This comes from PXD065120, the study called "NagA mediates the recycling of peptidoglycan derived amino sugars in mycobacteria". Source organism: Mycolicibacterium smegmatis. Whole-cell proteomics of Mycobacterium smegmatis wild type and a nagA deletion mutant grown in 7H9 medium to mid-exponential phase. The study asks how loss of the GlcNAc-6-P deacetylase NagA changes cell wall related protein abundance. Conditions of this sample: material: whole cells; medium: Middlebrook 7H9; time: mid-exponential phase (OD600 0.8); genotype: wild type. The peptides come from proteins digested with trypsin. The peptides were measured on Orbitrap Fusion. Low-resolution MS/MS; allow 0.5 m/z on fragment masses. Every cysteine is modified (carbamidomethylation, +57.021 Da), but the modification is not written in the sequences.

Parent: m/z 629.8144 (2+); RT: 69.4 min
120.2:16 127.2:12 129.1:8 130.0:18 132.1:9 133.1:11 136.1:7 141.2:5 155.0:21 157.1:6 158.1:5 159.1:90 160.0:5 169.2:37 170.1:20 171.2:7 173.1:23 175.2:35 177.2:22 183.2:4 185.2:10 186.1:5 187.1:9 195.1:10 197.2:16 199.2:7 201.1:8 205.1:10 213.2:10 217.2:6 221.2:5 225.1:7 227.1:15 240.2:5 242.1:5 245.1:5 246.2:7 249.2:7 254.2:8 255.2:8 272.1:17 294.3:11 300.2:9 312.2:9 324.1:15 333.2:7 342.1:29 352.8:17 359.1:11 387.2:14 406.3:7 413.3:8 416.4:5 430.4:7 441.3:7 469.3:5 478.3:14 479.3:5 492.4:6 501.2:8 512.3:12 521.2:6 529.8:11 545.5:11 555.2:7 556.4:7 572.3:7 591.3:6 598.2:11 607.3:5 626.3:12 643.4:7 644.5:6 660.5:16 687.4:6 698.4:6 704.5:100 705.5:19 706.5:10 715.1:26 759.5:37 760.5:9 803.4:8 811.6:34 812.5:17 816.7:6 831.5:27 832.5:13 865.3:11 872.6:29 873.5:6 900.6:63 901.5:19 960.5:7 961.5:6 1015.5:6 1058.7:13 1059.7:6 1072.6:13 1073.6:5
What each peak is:
120.2 → immonium F
157.1 → y1-H2O
175.2 → y1
352.8 → y6++
359.1 → b3
478.3 → y4
479.3 → y4 iso1
555.2 → b5
607.3 → y5
687.4 → y6-NH3
704.5 → y6
705.5 → y6 iso1
803.4 → y7
900.6 → y8
901.5 → y8 iso1
1015.5 → y9
1072.6 → y10
1073.6 → y10 iso1
Peptide call: WGDPVPEGFVR
Posterior probability: 0.99
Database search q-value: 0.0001
Measured neutral mass: 1257.614 Da